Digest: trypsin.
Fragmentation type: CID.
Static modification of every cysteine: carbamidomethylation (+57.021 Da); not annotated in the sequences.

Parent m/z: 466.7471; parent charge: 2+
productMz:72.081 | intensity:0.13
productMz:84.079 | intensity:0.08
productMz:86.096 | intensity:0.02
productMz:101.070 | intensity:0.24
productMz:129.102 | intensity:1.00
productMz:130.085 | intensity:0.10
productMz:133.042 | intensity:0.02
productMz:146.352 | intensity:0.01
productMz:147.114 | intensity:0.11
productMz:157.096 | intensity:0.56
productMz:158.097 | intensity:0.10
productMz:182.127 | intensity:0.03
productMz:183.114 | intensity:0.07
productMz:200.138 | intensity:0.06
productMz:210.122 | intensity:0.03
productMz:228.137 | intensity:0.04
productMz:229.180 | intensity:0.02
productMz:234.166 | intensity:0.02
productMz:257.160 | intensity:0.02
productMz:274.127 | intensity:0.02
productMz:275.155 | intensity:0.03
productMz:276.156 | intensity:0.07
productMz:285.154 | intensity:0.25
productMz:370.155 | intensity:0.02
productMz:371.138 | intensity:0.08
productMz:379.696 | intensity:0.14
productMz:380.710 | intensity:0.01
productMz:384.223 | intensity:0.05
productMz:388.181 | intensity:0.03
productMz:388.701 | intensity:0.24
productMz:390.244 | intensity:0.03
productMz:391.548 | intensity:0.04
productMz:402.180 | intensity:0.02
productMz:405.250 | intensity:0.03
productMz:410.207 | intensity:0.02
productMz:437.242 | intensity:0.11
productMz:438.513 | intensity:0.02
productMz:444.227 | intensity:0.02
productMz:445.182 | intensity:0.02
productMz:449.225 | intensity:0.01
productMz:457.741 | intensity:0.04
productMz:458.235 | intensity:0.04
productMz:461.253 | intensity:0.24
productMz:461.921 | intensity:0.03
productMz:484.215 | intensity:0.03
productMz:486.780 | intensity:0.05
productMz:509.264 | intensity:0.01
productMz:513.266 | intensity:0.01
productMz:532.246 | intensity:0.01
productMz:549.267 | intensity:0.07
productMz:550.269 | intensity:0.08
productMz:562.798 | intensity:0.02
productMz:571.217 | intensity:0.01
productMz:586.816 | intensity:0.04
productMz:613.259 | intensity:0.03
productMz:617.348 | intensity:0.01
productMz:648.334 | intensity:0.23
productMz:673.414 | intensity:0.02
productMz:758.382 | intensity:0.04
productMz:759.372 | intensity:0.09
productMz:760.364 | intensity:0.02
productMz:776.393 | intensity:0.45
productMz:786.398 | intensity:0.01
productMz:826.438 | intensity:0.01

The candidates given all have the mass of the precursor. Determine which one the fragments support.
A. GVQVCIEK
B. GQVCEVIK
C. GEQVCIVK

Best fit: A
Series b and y, matched ions: 9 for A, 4 for B and 1 for C.

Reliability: fairly confident, 95%
Marked peaks:
- immonium V, 72.081
- immonium L/I, 86.096
- immonium Q, 101.070
- a2, 129.102
- y1-NH3, 130.085
- immonium C(cam), 133.042
- y1, 147.114
- b2, 157.096
- a3, 257.160
- y2, 276.156
- b3, 285.154
- y6-H2O 2+, 379.696
- b4, 384.223
- y6 2+, 388.701
- precursor-H2O 2+, 457.741
- precursor-NH3 2+, 458.235
- y4-NH3, 532.246
- y4, 549.267
- y5, 648.334
- y6-H2O, 758.382
- y6-NH3, 759.372
- y6, 776.393